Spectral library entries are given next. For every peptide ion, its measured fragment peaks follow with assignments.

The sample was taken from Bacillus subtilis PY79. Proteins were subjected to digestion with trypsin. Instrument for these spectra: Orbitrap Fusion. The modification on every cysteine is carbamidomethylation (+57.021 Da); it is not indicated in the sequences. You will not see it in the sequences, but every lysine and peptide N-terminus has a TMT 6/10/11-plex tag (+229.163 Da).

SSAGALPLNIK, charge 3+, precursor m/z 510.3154
110.071 21
120.081 8
159.092 33
173.092 16
183.149 17
211.144 9
230.170 42 cleaved tag
248.181 17
259.265 100
301.208 7
376.277 49 y1
414.292 15
456.331 7
489.361 16 y2
532.294 33 b4
559.435 11
561.361 25
575.337 26 a5
577.874 28
587.430 26
603.332 76 b5
603.404 33 y3
660.430 20
688.421 9 a6
716.416 36 b6
716.489 12 y4
769.574 30
797.566 43
813.542 9 y5
882.659 22
910.655 41
981.688 28
996.612 15
1038.713 19
1055.733 8
1081.753 8
1153.729 94
1371.819 16
1529.948 26
1701.943 7
Reliability: high, 90%

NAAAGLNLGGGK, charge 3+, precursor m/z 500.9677
143.118 4
175.119 4
200.140 4 internal LN-CO
228.135 5 internal LN
230.171 30 cleaved tag
248.181 4
259.267 85
301.208 12
301.245 4
329.240 10
344.214 5 b1
372.282 3
376.277 15 y1
386.298 4
400.277 37
414.293 10
415.251 14 b2
430.288 4
433.298 13 y2
457.298 12
473.330 23
486.289 31 b3
490.320 32 y3
533.331 4
547.342 79 y4
557.326 33 b4
586.414 11
587.417 19
614.348 100 b5
660.426 10 y5
670.411 4
699.437 9 a6
700.502 4
727.432 29 b6
774.470 4 y6
813.480 5 a7
841.475 39 b7
842.576 18
843.423 13
1343.864 13
Reliability: very high, 99%